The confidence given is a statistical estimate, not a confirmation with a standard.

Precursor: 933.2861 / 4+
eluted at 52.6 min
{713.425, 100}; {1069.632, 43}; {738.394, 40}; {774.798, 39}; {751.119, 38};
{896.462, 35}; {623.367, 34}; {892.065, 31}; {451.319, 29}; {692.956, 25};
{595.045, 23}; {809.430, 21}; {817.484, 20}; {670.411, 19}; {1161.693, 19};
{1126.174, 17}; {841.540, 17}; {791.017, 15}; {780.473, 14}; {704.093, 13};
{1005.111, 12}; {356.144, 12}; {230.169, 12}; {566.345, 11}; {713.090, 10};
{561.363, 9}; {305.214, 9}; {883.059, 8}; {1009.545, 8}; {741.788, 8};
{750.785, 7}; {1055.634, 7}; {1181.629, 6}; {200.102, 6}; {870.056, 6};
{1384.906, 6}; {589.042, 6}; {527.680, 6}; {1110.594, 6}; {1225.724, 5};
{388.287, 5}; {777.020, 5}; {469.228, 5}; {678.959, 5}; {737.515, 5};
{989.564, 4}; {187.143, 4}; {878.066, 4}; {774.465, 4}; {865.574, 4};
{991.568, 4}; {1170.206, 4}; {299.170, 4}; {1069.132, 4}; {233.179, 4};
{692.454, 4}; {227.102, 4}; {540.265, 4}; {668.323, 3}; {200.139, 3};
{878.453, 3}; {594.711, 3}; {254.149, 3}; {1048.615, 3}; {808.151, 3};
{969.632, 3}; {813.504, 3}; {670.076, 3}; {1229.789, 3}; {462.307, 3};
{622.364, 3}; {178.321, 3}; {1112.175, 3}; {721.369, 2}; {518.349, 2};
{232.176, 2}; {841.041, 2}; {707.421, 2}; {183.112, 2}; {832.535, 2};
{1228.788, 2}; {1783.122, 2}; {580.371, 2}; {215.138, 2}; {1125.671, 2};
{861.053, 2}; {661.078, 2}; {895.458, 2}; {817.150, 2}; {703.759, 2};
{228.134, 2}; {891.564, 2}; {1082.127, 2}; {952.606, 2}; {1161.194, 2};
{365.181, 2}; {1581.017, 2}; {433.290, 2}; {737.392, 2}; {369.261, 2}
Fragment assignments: 451.319 y1 | 566.345 y2 | 623.367 y3 | 738.394 y4 | 809.430 y5 | 896.462 y6 | 1009.545 y7 | 1110.594 y8 | 1181.629 y9 | 737.515 b1 | 369.261 b1++ | 865.574 b2 | 433.290 b2++ | 952.606 b3 | 1384.906 b4 | 692.956 b4++ | 462.307 b4+++ | 1581.017 b6 | 791.017 b6++ | 527.680 b6+++ | 841.540 b7++ | 561.363 b7+++ | 1783.122 b8 | 892.065 b8++ | 595.045 b8+++ | 1005.111 b10++ | 670.411 b10+++ | 1069.632 b11++ | 713.425 b11+++ | 1126.174 b12++ | 751.119 b12+++ | 1161.693 b13++ | 774.798 b13+++ | 1225.724 b14++ | 817.484 b14+++ | 721.369 y4-NH3 | 878.453 y6-H2O | 832.535 b7-H2O++ | 883.059 b8-H2O++ | 187.143 internal TI-CO | 200.102 internal AQ | 200.139 internal QV-CO | 215.138 internal TI | 227.102 internal PE | 228.134 internal QV | 299.170 internal AQV | 356.144 internal PEE | 469.228 internal PEEI | 540.265 internal PEEIA | 668.323 internal PEEIAQ | 305.214 cleaved tag
Candidates, best first:
* (tmtpro)-K(tmtpro)QSK(tmtpro)PVTTPEEIAQVATISAN(deam)GDK(tmtpro): very strong
Calculated mass: 3729.1306 Da
Matched intensity: 78%
Cleavages seen: 21 of 23
Protein match: 60 kDa heat shock protein, mitochondrial (HSPD1, P10809)
Protein positions: 157-180
Residues whose order the peaks leave open: P5-V6, P9-E10

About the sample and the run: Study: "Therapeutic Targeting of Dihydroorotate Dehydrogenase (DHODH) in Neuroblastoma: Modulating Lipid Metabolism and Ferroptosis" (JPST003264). organism=Homo sapiens. The study tests whether the multi-kinase inhibitor Regorafenib acts through DHODH inhibition in neuroblastoma. Proteomes of SK-N-BE(2)C cells treated with Regorafenib or DMSO were compared with DHODH shRNA knockdown and LacZ control cells, three biological replicates each. All samples were multiplexed in one TMTpro 18-plex set and fractionated. Proteins were digested with trypsin. Acquisition: HCD on Orbitrap Fusion Lumos.